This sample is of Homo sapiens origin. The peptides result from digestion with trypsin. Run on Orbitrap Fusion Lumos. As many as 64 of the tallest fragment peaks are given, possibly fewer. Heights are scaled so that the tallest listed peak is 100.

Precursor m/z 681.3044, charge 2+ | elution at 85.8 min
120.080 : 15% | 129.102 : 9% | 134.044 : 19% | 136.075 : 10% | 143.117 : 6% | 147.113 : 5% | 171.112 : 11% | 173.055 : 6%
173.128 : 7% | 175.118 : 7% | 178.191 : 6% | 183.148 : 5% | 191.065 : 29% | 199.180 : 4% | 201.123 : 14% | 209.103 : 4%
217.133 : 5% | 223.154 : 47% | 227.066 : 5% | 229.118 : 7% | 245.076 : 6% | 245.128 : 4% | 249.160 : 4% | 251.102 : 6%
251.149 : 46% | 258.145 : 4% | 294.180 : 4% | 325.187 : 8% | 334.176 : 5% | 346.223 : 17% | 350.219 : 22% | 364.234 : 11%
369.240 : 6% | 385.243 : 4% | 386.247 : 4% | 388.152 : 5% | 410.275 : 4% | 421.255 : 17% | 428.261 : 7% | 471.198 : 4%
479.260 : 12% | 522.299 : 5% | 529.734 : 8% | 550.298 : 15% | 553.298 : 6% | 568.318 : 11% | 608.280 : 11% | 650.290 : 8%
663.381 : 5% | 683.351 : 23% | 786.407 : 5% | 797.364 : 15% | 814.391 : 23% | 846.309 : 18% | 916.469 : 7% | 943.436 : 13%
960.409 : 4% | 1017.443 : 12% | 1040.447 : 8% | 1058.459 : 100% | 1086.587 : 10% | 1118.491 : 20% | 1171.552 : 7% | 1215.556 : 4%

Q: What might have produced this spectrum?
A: IVHAFDMEDLGD
Estimated probability: 0.98
Alternative assignments: nothing close

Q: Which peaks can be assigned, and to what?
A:
- b9+, 1058.459
- y2+, 191.065
- b6+, 683.351
- b7+, 814.391
- b3+, 350.219
- y1+, 134.044
- b4+, 421.255
- immonium F, 120.080
- b8+, 943.436
- b5+, 568.318
- b9-H2O+, 1040.447
- b9++, 529.734
- b10+, 1171.552
- y2-H2O+, 173.055
- internal-HAFD, 471.198